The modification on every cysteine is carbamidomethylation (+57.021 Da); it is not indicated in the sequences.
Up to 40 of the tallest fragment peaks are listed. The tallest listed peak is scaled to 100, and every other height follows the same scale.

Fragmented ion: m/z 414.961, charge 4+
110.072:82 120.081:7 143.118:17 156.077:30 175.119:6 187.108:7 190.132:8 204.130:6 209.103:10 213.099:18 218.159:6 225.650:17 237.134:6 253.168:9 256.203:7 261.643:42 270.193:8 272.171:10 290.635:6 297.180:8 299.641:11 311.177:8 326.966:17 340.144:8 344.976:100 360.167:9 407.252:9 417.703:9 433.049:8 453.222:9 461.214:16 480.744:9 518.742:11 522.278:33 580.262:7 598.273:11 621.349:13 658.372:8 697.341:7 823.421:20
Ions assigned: y(1) +H = 156.08 | y(2) +G = 213.10 | y(3) +F = 360.17 | y(4) +T = 461.21 | y(5) +H = 598.27 | y(5) 2+ = 299.64 | y(6) +V = 697.34 | y(7) 2+ +H = 417.70 | y(8) 2+ +A = 453.22 | y(9) 2+ +M = 518.74 | b(2) +LR = 270.19 | b(3) +H = 407.25 | b(3) 2+ = 204.13 | b(4) +D = 522.28 | b(4) 2+ = 261.64 | b(5) +V = 621.35 | b(5) 2+ = 311.18 | b(7) +MA = 823.42 | b(8) 2+ +H = 480.74 | y(5)-H2O = 580.26 | y(5)-H2O 2+ = 290.64 | b(2)-NH3 = 253.17 | int AH = 209.10 | int HV = 237.13 | int MAH = 340.14 | imm. H = 110.07 | imm. F = 120.08
Proposed sequence: LRHDVMAHVHTFGH
Confidence: 0.99
Other possibilities: none
Mods: none | Formula: C73H109N25O18S | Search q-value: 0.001 | Species: Homo sapiens | Precursor neutral mass: 1655.815 Da | Cleavage: one end was not made by the enzyme | Stretches of unproven order: L1-R2

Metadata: The sample originates from Homo sapiens. The protease used was trypsin. MS/MS on Q Exactive, fragmentation by HCD.